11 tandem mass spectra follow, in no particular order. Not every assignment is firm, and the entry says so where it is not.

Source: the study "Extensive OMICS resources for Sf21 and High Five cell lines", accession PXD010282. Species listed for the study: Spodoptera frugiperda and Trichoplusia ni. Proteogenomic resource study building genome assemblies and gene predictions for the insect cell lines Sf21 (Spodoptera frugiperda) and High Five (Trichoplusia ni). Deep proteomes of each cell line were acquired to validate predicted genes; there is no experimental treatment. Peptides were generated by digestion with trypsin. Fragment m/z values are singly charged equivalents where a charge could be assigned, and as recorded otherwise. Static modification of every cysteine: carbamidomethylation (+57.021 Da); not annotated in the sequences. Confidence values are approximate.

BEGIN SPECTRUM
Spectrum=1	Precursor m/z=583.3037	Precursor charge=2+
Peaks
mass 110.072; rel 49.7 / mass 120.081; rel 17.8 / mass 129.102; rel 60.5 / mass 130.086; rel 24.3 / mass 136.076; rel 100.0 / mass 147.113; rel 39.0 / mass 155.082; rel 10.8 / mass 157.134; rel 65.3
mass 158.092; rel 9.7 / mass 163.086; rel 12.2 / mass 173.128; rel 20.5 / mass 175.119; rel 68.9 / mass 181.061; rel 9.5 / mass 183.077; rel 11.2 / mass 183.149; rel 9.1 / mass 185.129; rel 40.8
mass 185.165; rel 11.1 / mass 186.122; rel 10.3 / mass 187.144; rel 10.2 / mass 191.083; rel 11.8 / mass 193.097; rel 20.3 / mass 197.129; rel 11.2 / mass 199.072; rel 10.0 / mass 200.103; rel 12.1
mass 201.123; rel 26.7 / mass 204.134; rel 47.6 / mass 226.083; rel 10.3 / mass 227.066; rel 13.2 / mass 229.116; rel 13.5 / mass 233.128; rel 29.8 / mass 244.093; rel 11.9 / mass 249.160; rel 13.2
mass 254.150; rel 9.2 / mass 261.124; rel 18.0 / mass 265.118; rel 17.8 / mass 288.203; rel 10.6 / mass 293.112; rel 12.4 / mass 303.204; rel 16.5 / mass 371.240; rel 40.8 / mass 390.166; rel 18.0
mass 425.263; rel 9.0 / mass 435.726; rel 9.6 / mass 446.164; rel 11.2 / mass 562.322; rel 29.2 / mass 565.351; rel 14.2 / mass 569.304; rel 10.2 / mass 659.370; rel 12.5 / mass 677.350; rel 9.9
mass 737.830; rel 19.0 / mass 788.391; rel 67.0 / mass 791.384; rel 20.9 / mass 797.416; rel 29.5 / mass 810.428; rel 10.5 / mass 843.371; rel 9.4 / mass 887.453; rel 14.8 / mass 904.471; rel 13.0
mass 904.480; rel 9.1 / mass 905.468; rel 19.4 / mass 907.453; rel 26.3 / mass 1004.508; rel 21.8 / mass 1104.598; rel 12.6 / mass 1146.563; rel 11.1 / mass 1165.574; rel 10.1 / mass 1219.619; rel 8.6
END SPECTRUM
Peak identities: [(175.119, "y1 +R"), (288.203, "y2 +I"), (791.384, "y7"), (904.471, "y8 +L"), (261.124, "b2 +M(+15.99)L"), (158.092, "y1-NH3"), (197.129, "b2-CH4SO"), (233.128, "a2"), (905.468, "y8 isotope")]
Top candidate: M(+15.99)LLNGNMSIR as its M+1 isotope (speculative); alternatively YPESWKLSR (speculative)
Another sequence also explains some of the peaks.

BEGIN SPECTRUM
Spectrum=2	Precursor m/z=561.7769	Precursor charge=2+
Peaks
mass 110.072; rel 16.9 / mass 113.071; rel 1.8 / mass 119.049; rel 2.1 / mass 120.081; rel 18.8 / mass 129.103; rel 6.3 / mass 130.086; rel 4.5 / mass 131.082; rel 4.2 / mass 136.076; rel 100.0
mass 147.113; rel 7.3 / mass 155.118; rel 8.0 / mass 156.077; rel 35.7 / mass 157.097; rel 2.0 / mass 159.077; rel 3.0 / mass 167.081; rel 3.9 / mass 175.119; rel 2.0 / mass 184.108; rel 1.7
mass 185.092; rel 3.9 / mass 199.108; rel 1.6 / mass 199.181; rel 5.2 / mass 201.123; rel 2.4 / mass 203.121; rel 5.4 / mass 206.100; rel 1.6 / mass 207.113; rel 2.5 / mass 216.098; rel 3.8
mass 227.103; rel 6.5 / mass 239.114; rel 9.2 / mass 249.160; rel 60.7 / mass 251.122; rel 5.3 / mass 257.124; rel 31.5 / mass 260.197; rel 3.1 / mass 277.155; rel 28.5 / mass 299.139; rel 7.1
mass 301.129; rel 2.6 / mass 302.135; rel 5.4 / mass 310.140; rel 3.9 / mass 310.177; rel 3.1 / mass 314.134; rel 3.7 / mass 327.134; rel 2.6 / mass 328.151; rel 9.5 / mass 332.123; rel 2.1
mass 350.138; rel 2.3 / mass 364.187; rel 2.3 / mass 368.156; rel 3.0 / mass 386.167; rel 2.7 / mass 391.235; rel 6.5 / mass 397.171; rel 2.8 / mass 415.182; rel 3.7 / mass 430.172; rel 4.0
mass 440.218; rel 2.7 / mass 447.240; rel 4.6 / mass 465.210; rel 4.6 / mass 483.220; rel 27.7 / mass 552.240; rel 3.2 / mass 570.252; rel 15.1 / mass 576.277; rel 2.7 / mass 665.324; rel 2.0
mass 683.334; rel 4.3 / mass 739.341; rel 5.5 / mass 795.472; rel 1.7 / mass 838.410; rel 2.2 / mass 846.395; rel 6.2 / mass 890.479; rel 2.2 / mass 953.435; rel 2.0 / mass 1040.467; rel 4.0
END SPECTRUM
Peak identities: no assignments
Top candidate: none found

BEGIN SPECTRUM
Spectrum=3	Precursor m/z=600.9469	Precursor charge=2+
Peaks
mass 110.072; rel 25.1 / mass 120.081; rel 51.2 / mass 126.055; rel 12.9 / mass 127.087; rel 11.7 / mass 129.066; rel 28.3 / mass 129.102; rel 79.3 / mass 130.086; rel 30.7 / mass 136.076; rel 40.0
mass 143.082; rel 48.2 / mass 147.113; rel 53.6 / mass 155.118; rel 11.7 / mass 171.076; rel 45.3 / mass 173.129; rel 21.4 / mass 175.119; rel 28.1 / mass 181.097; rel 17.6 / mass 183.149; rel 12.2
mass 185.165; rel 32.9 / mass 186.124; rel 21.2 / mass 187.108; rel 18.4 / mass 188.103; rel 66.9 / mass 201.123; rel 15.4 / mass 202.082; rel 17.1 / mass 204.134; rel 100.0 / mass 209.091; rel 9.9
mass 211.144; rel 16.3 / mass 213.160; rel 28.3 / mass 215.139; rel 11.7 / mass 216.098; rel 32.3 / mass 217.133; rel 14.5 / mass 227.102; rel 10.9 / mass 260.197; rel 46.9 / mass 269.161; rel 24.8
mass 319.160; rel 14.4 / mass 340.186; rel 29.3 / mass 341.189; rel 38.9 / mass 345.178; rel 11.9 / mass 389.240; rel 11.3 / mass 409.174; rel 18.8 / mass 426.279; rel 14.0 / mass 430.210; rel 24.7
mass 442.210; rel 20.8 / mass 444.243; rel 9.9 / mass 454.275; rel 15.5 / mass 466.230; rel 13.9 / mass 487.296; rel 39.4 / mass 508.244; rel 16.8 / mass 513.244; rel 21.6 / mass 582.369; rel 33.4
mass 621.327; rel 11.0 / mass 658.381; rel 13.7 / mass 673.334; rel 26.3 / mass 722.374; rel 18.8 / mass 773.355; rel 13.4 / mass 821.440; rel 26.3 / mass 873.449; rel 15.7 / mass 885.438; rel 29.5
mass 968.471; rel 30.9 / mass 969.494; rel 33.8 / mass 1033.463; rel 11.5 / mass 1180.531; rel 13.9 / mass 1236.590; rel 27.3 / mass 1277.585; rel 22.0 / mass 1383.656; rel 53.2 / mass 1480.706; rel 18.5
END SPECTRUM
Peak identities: no assignments
Top candidate: unidentified

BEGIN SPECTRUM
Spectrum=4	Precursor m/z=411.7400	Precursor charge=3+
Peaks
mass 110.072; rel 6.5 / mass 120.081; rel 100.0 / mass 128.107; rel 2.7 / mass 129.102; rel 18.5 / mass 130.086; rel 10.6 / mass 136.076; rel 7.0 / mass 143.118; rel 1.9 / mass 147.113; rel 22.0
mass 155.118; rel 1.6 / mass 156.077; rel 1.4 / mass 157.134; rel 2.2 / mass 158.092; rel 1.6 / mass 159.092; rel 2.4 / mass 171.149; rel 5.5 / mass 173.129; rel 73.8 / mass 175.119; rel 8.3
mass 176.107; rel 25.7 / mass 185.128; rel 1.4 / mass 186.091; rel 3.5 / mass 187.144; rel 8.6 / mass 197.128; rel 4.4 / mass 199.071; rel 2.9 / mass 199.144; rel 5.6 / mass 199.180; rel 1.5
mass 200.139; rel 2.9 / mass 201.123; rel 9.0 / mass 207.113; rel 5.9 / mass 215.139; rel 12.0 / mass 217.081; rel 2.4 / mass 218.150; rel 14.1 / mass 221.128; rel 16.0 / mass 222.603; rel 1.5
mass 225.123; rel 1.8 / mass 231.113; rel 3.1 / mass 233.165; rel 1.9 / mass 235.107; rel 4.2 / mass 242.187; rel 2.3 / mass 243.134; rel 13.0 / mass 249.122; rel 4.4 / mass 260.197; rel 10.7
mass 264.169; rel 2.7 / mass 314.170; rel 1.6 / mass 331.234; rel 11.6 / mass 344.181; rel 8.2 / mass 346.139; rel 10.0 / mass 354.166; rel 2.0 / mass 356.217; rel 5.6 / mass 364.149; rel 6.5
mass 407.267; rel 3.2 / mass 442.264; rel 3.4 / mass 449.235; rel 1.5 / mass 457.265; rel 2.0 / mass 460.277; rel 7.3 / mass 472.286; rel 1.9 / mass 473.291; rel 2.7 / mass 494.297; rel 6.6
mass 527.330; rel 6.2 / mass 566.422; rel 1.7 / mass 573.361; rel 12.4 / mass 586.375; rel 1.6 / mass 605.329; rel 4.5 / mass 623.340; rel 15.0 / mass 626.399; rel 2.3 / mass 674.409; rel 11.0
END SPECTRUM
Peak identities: no assignments
Top candidate: none found

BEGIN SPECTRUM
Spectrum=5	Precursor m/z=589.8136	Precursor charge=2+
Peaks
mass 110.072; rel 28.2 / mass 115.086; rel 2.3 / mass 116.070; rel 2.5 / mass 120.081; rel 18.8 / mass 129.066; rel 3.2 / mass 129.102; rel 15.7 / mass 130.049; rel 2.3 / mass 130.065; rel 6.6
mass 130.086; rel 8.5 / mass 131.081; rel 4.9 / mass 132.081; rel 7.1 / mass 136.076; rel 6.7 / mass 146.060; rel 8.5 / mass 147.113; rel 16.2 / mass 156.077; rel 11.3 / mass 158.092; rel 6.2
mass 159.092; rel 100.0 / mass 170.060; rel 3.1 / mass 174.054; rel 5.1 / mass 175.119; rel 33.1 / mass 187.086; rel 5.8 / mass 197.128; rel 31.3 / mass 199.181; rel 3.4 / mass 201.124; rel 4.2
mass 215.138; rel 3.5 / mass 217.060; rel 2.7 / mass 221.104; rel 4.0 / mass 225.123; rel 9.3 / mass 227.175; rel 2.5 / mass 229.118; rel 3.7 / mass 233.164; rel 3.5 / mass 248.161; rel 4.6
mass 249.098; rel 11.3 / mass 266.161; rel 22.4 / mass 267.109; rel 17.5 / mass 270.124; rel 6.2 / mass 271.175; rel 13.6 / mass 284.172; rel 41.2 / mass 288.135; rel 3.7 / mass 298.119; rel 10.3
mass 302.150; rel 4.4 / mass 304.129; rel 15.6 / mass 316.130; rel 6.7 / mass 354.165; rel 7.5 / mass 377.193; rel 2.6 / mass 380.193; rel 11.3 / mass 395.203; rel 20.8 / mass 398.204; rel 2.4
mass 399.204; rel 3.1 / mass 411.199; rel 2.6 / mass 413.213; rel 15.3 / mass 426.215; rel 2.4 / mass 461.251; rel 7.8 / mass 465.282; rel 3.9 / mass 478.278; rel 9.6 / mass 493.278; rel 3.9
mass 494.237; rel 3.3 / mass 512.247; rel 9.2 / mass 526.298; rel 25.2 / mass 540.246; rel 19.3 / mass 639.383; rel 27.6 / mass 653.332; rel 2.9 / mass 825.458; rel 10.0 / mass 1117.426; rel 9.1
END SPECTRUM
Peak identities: no assignments
Top candidate: unknown

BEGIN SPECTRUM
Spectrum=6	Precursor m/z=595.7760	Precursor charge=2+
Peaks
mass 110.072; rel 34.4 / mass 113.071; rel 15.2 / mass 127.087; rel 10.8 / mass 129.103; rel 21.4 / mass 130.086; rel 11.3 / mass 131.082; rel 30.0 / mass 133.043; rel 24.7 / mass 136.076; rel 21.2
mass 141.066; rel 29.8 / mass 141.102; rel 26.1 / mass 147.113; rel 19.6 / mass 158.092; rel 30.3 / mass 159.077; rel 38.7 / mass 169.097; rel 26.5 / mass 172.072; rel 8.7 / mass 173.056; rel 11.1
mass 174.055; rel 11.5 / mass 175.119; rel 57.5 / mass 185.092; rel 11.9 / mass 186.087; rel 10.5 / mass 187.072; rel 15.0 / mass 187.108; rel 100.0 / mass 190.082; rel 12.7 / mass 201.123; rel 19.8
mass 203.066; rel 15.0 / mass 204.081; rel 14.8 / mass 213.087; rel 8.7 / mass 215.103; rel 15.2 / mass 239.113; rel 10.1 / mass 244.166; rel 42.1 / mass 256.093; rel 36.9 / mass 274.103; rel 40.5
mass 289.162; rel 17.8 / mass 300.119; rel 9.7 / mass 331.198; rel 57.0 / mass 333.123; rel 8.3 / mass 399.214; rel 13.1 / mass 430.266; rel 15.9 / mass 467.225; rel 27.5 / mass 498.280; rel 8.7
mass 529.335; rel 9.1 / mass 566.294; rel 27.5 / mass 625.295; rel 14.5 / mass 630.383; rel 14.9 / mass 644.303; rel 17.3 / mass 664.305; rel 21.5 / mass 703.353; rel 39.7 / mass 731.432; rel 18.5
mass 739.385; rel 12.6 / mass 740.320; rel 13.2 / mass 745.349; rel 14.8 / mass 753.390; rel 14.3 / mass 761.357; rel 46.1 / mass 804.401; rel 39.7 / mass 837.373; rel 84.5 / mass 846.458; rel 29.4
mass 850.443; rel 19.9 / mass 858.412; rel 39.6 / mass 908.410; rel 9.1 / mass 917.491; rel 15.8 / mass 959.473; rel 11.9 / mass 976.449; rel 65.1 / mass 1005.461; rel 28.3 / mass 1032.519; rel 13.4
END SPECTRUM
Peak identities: [(175.119, "y1 +R"), (467.225, "y3 +YE"), (566.294, "y4 +V"), (703.353, "y5 +H"), (804.401, "y6 +T"), (976.449, "y8 +GD"), (215.103, "b2 +DV"), (158.092, "y1-NH3"), (187.108, "a2"), (256.093, "int(GDT-H2O)"), (274.103, "int(GDT)"), (110.072, "H immonium"), (136.076, "Y immonium")]
Top candidate: DVGDTHVYER (good)

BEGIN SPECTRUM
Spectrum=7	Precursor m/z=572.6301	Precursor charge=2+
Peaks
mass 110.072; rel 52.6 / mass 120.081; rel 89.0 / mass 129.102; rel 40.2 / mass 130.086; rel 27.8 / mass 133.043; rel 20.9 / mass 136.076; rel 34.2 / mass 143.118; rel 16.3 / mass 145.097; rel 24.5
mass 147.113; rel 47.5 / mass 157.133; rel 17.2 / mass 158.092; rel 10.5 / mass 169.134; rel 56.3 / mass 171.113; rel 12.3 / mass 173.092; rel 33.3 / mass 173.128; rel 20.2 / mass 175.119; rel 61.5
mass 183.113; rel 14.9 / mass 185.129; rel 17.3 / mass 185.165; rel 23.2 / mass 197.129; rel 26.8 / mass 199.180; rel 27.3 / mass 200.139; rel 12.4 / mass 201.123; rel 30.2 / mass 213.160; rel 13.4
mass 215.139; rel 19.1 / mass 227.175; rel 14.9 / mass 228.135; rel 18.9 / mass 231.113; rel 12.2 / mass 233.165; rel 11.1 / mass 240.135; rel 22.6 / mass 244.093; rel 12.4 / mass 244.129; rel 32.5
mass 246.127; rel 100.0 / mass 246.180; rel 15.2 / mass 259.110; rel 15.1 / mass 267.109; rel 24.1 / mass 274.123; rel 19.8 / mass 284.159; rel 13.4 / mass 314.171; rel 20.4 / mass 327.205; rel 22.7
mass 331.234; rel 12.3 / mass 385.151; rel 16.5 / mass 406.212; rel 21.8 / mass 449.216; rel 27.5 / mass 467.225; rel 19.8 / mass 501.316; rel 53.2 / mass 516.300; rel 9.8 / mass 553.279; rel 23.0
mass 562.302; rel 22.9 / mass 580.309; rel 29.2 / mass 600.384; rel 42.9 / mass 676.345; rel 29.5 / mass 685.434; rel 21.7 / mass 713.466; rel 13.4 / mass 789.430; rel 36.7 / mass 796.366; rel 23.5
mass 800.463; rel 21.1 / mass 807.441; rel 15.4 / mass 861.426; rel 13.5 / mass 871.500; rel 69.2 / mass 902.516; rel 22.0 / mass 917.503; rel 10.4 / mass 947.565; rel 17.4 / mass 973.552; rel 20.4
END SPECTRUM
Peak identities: no assignments
Top candidate: unidentified

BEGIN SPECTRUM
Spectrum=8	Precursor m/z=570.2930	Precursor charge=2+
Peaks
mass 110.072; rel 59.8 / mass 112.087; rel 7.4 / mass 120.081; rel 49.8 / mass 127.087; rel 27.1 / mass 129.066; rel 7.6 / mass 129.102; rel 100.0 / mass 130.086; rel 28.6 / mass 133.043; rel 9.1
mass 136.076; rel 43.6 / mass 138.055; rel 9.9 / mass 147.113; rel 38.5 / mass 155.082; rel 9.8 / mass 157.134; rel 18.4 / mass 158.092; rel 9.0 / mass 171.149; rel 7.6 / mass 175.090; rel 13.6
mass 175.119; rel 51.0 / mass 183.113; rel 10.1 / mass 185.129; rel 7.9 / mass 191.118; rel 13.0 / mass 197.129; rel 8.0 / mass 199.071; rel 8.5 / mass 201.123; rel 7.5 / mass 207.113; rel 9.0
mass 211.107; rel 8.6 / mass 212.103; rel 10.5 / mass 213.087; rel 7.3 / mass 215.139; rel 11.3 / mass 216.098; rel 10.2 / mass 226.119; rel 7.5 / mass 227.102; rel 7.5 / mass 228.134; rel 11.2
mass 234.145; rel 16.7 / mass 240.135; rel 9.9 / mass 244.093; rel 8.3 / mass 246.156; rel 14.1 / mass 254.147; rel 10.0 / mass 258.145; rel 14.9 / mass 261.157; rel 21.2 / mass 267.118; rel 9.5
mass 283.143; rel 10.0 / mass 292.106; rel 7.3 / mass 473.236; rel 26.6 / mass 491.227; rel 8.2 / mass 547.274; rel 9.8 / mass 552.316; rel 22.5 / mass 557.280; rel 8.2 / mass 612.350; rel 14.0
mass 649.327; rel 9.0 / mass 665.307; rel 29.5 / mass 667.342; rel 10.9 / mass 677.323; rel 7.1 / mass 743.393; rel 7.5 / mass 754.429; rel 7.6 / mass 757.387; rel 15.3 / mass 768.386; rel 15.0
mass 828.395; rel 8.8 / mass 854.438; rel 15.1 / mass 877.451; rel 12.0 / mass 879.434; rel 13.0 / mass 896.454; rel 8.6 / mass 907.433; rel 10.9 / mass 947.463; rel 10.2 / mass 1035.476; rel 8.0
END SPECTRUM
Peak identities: no assignments
Top candidate: unidentified

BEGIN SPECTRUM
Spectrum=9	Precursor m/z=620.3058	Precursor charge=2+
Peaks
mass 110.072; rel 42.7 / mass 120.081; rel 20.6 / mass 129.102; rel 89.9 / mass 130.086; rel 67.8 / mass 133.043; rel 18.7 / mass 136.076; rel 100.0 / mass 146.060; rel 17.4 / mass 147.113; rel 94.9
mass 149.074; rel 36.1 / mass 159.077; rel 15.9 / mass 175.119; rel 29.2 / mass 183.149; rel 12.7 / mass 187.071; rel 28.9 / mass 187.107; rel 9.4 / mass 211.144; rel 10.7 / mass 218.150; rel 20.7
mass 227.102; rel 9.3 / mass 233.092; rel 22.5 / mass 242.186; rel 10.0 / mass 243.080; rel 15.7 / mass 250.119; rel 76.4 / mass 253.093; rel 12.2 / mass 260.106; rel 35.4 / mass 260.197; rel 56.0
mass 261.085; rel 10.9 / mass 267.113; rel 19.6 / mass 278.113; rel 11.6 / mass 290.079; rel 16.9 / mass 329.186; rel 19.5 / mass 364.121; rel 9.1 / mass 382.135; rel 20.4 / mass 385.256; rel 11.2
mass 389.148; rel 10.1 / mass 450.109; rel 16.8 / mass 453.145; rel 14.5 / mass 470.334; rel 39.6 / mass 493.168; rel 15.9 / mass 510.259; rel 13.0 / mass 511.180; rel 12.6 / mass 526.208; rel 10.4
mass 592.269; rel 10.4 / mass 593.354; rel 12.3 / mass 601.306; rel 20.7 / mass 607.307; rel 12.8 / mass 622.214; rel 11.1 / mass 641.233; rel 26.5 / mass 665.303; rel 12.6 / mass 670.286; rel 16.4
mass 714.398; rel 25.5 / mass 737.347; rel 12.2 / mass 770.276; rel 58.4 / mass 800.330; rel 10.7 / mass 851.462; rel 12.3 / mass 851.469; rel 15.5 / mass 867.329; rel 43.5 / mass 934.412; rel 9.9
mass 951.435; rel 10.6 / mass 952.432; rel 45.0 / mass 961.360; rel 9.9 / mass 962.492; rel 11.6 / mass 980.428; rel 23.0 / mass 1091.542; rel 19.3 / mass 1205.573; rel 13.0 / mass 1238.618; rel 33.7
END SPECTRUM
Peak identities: no assignments
Top candidate: none found

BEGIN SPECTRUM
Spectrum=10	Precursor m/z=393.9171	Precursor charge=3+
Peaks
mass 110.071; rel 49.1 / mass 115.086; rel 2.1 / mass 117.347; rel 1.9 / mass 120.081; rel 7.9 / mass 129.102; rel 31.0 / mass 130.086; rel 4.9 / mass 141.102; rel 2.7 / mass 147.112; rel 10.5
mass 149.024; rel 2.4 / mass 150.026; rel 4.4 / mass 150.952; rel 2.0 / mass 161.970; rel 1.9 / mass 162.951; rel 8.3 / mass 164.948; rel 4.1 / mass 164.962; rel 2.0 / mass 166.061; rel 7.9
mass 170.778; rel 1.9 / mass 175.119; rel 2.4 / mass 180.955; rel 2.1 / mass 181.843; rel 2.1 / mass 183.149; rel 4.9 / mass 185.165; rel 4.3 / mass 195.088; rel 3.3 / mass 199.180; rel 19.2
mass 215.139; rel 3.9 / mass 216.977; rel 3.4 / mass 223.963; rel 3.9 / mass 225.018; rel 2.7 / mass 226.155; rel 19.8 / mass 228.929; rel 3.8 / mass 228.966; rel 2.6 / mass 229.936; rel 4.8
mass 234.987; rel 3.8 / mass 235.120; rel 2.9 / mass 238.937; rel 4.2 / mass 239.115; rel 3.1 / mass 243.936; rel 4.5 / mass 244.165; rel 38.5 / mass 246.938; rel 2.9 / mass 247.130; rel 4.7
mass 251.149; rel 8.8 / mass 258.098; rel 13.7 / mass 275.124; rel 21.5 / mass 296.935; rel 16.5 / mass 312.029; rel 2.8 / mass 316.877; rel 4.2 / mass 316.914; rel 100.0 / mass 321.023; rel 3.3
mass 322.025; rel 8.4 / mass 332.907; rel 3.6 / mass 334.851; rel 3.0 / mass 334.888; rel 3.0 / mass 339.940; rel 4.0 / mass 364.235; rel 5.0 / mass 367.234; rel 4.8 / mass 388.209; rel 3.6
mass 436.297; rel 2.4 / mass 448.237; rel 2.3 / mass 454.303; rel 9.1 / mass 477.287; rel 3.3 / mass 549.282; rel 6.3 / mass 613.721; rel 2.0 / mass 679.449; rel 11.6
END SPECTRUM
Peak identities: [(147.112, "y1 +K"), (244.165, "y2 +P"), (454.303, "y4 +PI"), (679.449, "y6 +PK"), (477.287, "y8++ +HH"), (364.235, "b3 +LIH"), (251.149, "b4++ +H"), (129.102, "y1-H2O"), (130.086, "y1-NH3"), (226.155, "y2-H2O"), (199.180, "a2"), (388.209, "int(IHH)"), (110.071, "H immonium")]
Top candidate: LIHHPKPIPK (good)
Taxon: Spodoptera frugiperda

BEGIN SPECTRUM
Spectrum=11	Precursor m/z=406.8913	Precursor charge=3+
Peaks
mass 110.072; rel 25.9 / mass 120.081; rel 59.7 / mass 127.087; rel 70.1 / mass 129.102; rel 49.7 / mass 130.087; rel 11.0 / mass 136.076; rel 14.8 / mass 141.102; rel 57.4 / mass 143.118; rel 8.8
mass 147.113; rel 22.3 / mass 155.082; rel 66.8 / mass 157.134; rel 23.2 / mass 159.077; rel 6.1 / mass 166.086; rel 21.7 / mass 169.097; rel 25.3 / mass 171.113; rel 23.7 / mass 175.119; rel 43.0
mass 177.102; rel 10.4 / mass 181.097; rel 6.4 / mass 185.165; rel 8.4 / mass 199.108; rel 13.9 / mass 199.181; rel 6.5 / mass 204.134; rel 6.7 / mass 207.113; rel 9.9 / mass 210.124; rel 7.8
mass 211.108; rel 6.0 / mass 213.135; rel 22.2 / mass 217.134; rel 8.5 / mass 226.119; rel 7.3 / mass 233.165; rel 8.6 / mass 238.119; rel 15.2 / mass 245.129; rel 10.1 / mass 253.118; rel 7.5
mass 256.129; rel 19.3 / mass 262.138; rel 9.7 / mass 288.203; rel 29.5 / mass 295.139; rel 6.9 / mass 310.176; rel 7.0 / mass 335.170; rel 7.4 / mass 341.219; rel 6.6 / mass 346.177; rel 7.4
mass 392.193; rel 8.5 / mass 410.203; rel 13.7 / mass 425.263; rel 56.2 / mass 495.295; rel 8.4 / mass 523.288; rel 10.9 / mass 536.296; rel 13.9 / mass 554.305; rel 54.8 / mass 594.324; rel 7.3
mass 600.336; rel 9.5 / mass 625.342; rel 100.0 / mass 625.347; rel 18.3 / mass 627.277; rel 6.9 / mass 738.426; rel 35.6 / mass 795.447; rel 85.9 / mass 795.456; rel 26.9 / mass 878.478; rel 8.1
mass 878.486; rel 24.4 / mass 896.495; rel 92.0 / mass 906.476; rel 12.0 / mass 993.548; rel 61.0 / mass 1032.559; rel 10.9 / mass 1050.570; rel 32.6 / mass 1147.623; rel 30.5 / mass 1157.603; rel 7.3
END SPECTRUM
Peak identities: no assignments
Top candidate: unidentified